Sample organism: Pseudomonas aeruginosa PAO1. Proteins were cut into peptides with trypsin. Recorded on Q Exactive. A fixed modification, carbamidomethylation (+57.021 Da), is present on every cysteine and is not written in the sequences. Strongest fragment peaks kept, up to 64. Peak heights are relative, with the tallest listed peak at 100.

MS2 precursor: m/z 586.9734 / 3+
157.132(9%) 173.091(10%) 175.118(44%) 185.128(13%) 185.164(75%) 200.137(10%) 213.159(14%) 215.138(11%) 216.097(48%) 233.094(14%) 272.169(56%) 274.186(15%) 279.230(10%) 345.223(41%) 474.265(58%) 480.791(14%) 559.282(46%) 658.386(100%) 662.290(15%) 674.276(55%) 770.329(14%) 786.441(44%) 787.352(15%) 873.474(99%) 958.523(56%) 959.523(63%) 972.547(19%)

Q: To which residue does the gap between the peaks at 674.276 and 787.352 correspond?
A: The spacing of 113.076 matches leucine or isoleucine (L/I), whose residue mass is 113.084.

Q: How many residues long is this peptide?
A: The peptide is 16 residues long.

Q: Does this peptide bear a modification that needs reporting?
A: No, nothing to report.

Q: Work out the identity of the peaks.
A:
157.132 → int. AL-CO
175.118 → y(1)
185.128 → int. AL
185.164 → int. LV-CO
213.159 → int. LV
216.097 → int. SQ
233.094 → a(2)
274.186 → y(2)
345.223 → y(3)
474.265 → y(4)
658.386 → y(6)
674.276 → b(6)
770.329 → b(7)-NH3
786.441 → y(7)
787.352 → b(7)
873.474 → y(8)
972.547 → y(9)

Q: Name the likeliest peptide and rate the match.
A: MENLDALVSQALEAVR (0.99)

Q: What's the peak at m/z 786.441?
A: The signal at m/z 786.441 corresponds to y(7), namely the last 7 residues (QALEAVR), charge 1+.

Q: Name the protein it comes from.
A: Phenylalanine--tRNA ligase alpha subunit (pheS, Q9I0A3), residues 1 to 16.